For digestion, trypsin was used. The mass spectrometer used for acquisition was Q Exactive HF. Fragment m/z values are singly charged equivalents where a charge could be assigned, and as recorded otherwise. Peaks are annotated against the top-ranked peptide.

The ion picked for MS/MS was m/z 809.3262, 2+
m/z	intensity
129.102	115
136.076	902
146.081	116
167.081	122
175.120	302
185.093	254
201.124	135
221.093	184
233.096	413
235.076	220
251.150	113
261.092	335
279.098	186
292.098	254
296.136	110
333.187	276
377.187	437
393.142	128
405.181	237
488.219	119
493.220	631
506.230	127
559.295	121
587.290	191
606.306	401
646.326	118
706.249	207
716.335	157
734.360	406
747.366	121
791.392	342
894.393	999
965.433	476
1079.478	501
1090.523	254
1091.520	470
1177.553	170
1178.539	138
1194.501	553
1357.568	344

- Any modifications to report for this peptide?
  The answer is yes: carbamidomethylation on C7 and carbamidomethylation on C10.

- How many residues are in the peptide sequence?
  It contains 13 residues.

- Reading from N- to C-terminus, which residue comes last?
  The residue is arginine (R).

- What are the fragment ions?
  175.120 = y1; 333.187 = y3; 493.220 = y4; 606.306 = y5; 734.360 = y6; 894.393 = y7; 965.433 = y8; 1079.478 = y9; 1194.501 = y10; 1357.568 = y11; 261.092 = b2; 706.249 = b6-H2O; 233.096 = a2; 279.098 = YD internal; 393.142 = YDN internal; 136.076 = imm Y

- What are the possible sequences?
  1) EMYDNAC[Carbamidomethyl]QIC[Carbamidomethyl]GTR	99%

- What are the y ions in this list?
  y1, y3, y4, y5, y6, y7, y8, y9, y10 and y11.

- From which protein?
  YDG/SRA domain protein (SRIMR7_21325, A0ABY3Z3Z6), residues 162 to 174.

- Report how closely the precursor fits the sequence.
  From the calculated m/z, 809.3264, an error of -0.2 ppm follows.